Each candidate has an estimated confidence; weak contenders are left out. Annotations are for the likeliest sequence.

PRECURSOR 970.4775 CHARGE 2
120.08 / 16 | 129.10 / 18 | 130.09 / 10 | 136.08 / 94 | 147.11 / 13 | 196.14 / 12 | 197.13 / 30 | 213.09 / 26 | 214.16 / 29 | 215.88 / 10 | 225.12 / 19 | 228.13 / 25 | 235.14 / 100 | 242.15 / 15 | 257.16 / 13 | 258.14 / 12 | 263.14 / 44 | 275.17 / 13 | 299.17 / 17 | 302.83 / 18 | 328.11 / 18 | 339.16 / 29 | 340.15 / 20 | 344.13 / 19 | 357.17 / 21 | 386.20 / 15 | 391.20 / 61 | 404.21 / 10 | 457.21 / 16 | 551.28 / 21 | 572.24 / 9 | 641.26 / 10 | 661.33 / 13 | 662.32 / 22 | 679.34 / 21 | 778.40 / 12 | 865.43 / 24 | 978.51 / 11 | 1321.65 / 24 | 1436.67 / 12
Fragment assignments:
120.08  imm F
129.10  y1-H2O
130.09  y1-NH3
136.08  imm Y
147.11  y1
213.09  int DP
214.16  int QI-CO
228.13  int VQ
235.14  a2
242.15  int QI
257.16  y2-H2O
258.14  y2-NH3
263.14  b2
275.17  y2
328.11  int DPD
344.13  int PDM
357.17  int QID
386.20  y3-H2O
391.20  b3
404.21  y3
457.21  int PDML
551.28  y4
661.33  y11(2+)
662.32  y5-NH3
679.34  y5
778.40  y6
978.51  y8
1321.65  y11
1436.67  y12
Top candidate: YVQIDPDMLSVQFEQK, near certain, 99%
Formula: C87H134N20O28S | Monoisotopic mass: 1938.9397 Da | Error: +0.4 ppm | Intensity explained: 79% | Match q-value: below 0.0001 | Protein match: Cell division topological specificity factor (minE, B4EVV5) | Protein's organism: Proteus mirabilis

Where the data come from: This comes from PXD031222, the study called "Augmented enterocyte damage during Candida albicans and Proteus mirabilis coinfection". The study covers Candida albicans and Proteus mirabilis HI4320. Sample details: strain: HI4320; medium: KBM cell culture medium; treatment: none (unconditioned medium); time: 5 h. Proteins were subjected to digestion with trypsin. Data were collected on Q Exactive HF.